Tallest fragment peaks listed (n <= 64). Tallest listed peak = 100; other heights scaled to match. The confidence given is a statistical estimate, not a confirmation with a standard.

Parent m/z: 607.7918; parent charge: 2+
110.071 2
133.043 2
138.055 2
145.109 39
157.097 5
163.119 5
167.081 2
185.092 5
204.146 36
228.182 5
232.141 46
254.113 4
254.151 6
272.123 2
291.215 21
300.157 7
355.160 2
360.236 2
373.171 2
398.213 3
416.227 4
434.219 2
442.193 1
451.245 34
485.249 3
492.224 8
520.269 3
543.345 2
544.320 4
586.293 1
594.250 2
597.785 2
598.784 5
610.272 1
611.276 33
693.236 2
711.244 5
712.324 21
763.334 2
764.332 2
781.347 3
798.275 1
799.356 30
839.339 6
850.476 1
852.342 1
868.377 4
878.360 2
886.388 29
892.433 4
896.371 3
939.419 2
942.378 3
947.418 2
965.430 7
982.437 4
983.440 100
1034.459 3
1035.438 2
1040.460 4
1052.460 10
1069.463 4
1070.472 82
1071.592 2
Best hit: (+144.10)-SPSSTC(+57.02)C(+57.02)K(+144.10)
Assignment confidence: 99%
Modified residues: an iTRAQ 4-plex tag on the N-terminus, carbamidomethylation on C6, carbamidomethylation on C7 and an iTRAQ 4-plex tag on K8
Molecular formula: C42[13C]6H83N13[15N]2O17S2
Monoisotopic mass: 1213.5675 Da
Precursor error: +1.3 ppm
Cleavages seen: 7 of 7
Organism: Mus musculus
Neutral mass: 1213.569 Da
Residues whose order the peaks leave open: none
Fragment ions:
ion	m/z
imm. C(cam)	133.043
whole tag	145.109
internal-PS-28	157.097
internal-PS-18	167.081
internal-PS	185.092
a1	204.146
b1	232.141
internal-PSS-18	254.113
internal-PSS	272.123
y1	291.215
internal-PSST	373.171
b3-18	398.213
b3	416.227
y2-17	434.219
y2	451.245
b4-18	485.249
y7^2	492.224
b5-18	586.293
y3-17	594.250
p-18^2	598.784
y3	611.276
internal-PSSTC(+57.02)C(+57.02)	693.236
y4	712.324
b6	764.332
y5-18	781.347
y5	799.356
y6-18	868.377
y6	886.388
y7-18	965.430
y7	983.440

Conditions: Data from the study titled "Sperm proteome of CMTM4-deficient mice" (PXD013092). Sample source (organism): Mus musculus. Sample conditions: material: sperm; itraq mix: Cmtm4 knockout and wild type. Cleavage enzyme: trypsin. Mass spectrometer used: Q Exactive.